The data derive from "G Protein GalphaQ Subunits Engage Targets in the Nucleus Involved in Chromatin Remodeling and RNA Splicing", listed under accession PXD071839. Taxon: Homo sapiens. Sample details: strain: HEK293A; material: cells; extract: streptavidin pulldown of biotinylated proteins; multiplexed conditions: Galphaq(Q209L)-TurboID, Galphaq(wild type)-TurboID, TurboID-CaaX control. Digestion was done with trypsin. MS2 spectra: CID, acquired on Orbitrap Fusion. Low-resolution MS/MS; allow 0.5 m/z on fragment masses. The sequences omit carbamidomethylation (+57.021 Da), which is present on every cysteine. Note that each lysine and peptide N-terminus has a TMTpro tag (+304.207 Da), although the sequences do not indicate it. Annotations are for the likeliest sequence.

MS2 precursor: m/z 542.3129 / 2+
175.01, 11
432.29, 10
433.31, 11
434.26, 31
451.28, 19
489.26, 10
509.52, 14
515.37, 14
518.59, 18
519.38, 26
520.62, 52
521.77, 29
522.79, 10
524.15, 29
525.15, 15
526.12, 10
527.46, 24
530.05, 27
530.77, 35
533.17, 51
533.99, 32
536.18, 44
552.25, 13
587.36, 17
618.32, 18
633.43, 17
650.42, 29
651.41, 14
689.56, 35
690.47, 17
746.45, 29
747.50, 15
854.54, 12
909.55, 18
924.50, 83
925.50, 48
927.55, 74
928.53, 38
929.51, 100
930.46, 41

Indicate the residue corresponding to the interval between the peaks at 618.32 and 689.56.
Spacing 71.24 -> alanine (A), residue mass 71.04.

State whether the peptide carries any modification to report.
No modifications to list.

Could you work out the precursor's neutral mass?
The calculation (m/z − 1.00728) × 2 returns 1082.611 Da.

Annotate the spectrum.
* 175.01 = y1 +R
* 650.42 = y6
* 434.26 = b1 +E
* 618.32 = b3 +LA
* 689.56 = b4 +A
* 746.45 = b5 +G
* 909.55 = b6 +Y
* 519.38 = a2
* 533.17 = parent-H2O(2+)
* 651.41 = y6 isotope
* 690.47 = b4 isotope
* 747.50 = b5 isotope

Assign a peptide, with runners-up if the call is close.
{"ELAAGYR": "fairly high, 95%"}

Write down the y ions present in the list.
y1 and y6.